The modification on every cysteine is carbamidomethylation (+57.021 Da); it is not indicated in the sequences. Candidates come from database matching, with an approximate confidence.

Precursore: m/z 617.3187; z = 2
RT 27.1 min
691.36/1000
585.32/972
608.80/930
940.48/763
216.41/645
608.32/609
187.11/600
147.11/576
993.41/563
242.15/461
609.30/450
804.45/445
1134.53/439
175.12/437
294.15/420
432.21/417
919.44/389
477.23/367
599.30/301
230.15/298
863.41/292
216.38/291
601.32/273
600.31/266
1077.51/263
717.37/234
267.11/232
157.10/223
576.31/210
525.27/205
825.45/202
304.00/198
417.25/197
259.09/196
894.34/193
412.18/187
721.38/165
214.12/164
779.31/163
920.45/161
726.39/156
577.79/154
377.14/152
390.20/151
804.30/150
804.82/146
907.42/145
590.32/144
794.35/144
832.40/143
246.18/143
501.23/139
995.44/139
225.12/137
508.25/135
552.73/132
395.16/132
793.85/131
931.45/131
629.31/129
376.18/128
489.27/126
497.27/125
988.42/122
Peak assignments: 147.11 y1 | 294.15 y2 | 508.25 y4 | 214.12 b2 | 726.39 b6 | 825.45 b7 | 940.48 b8 | 230.15 y2-CH4SO | 585.32 precursor-CH4SO++ | 608.32 precursor-H2O++ | 608.80 precursor-NH3++
Suggested sequence: NVRDQLVDM[Oxidation]K, 98%
Modified residues: oxidation on M9
Chemical formula: C50H88N16O18S
Precursor mass error: +3.7 ppm
Intensity explained: 28%
Bond coverage: 5 of 9
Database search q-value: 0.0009
Likely interfering peptide: VGGTSDVEVNEK (2+, m/z 617.30): 157.10 b2 | 390.20 y3 | 489.27 y4 | 717.37 y6 | 832.40 y7 | 919.44 y8 | 1077.51 y10 | 1134.53 y11

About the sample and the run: Origin (species): Bos taurus. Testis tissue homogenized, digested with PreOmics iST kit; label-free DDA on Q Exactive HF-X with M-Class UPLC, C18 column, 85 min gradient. The sample: material: testes parenchyma. Enzyme: trypsin. These are HCD spectra.